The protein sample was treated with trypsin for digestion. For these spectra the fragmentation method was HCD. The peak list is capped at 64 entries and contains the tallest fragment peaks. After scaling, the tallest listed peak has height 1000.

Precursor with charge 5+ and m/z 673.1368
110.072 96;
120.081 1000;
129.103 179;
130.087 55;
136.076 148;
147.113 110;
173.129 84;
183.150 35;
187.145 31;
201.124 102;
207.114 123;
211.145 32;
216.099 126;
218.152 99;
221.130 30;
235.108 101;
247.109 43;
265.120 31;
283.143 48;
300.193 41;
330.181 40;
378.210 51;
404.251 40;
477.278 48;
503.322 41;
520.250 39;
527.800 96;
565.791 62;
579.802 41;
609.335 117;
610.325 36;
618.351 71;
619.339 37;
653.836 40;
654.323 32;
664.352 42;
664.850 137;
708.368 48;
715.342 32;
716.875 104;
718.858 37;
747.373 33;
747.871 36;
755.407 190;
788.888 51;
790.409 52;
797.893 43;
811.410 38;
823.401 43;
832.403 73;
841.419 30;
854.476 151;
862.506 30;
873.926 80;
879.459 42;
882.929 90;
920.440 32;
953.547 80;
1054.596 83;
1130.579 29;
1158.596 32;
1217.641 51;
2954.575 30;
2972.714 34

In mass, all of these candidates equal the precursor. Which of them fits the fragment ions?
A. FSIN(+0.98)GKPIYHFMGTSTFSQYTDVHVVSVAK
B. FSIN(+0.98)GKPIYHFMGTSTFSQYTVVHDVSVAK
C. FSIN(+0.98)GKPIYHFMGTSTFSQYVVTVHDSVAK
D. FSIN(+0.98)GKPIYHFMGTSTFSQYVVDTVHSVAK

Choice B (FSIN(+0.98)GKPIYHFMGTSTFSQYTVVHDVSVAK). Matched b and y ions per candidate: 20 for A, 24 for B, 19 for C and 17 for D.

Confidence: highly likely, 95%
Peak annotations:
m/z 147.113: y1 +K
m/z 218.152: y2 +A
m/z 404.251: y4 +SV
m/z 503.322: y5 +V
m/z 618.351: y6 +D
m/z 755.407: y7 +H
m/z 378.210: y7 2+
m/z 854.476: y8 +V
m/z 953.547: y9 +V
m/z 477.278: y9 2+
m/z 1054.596: y10 +T
m/z 527.800: y10 2+
m/z 1217.641: y11 +Y
m/z 609.335: y11 2+
m/z 716.875: y13 2+ +SQ
m/z 790.409: y14 2+ +F
m/z 235.108: b2 +FS
m/z 520.250: b5 +IN(+0.98)G
m/z 1158.596: b10
m/z 579.802: b10 2+
m/z 718.858: b12 2+ +FM
m/z 747.373: b13 2+ +G
m/z 797.893: b14 2+ +T
m/z 841.419: b15 2+ +S
m/z 129.103: y1-H2O
m/z 130.087: y1-NH3
m/z 201.124: y2-NH3
m/z 300.193: y3-NH3
m/z 664.352: y12-H2O 2+
m/z 664.850: y12-NH3 2+
m/z 708.368: y13-NH3 2+
m/z 330.181: b3-H2O
m/z 788.888: b14-H2O 2+
m/z 832.403: b15-H2O 2+
m/z 882.929: b16-H2O 2+
m/z 207.114: a2
m/z 183.150: internal PI-CO
m/z 211.145: internal PI
m/z 216.099: internal SQ
m/z 247.109: internal YT-H2O
m/z 265.120: internal YT
m/z 110.072: Imm-H
m/z 120.081: Imm-F
m/z 136.076: Imm-Y
m/z 747.871: b13 2+ 13C